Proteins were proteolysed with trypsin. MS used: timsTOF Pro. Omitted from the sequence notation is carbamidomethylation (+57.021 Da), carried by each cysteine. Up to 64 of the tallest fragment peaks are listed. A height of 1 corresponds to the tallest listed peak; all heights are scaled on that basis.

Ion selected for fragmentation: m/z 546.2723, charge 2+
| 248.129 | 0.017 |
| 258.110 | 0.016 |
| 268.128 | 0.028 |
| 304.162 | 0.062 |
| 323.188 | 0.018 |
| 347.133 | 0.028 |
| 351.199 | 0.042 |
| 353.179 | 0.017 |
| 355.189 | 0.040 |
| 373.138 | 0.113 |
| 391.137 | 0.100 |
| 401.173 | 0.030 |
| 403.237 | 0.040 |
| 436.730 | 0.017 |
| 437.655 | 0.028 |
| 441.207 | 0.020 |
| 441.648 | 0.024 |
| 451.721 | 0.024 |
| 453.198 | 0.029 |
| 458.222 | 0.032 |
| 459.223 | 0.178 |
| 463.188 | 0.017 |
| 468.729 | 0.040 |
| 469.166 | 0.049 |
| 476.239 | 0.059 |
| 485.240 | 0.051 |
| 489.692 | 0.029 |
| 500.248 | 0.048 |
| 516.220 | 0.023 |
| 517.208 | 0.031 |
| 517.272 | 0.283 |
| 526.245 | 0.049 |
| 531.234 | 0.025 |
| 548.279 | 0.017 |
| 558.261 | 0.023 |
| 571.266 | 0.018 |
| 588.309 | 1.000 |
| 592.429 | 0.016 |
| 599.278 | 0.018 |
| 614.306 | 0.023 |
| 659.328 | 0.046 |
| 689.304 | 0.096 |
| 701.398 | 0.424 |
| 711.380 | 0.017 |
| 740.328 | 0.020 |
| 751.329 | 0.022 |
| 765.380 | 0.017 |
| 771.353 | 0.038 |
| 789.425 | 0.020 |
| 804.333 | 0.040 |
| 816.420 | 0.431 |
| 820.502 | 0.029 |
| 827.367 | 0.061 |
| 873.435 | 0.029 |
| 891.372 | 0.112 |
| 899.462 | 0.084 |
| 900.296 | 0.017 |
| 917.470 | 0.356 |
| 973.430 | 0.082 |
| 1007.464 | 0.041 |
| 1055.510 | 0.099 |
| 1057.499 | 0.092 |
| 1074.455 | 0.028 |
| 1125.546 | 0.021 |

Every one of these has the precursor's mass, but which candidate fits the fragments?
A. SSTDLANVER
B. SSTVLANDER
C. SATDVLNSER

SSTDLANVER (A). Per candidate, the matched b and y ions number 9 for A, 3 for B and 1 for C.

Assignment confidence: near certain
Interpreted peaks: 248.13 -> a3, 258.11 -> b3-H2O, 304.16 -> y2, 351.20 -> y6 2+, 373.14 -> b4-H2O, 403.24 -> y3, 500.25 -> y4-NH3, 517.27 -> y4, 588.31 -> y5, 689.30 -> b7, 701.40 -> y6, 771.35 -> b8-NH3, 816.42 -> y7, 899.46 -> y8-H2O, 917.47 -> y8